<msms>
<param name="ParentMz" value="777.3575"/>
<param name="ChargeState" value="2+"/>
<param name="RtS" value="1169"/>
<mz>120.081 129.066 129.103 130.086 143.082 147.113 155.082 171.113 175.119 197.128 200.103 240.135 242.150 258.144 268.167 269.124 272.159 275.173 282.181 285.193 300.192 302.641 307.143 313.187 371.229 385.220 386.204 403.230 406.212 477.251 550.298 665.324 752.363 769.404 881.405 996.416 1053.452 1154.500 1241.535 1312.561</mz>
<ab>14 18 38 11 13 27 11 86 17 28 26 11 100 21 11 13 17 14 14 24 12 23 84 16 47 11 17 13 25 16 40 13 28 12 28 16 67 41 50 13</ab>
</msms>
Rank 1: IGAASTGDESDFQQK
Assignment confidence: 99%
Elemental formula: C64H100N18O27
Calculated monoisotopic mass: 1552.7005 Da
Share of listed intensity explained: 69%
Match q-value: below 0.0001
From protein: Ubiquitin associated translation elongation factor EF1B (EmuJ_000961700, A0A068YBL2)
Protein positions: 229-243
Organism: Echinococcus multilocularis
Observed mass: 1552.700 Da
Stretches of unproven order: I1-G2
Annotated peaks:
m/z 242.150: b3
m/z 171.113: b2
m/z 1053.452: y9
m/z 1241.535: y11
m/z 1154.500: y10
m/z 550.298: y4
m/z 129.103: y1-H2O
m/z 752.363: y6
m/z 881.405: y7
m/z 147.113: y1
m/z 200.103: internal GAA
m/z 285.193: a4
m/z 258.144: y2-NH3
m/z 129.066: internal GA
m/z 386.204: y3-NH3
m/z 313.187: b4
m/z 996.416: y8
m/z 275.173: y2
m/z 120.081: immonium F
m/z 1312.561: y12
m/z 665.324: y5
m/z 403.230: y3
m/z 143.082: internal AA
m/z 130.086: y1-NH3
m/z 385.220: y3-H2O

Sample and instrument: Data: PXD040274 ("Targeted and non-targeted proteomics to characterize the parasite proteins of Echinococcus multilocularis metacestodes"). Species sampled: Echinococcus multilocularis. Sample conditions: material: metacestode vesicle tissue; method: nanoLC C18, Q Exactive, data-dependent label-free. The proteins had been digested by trypsin. Which fragmentation method? HCD.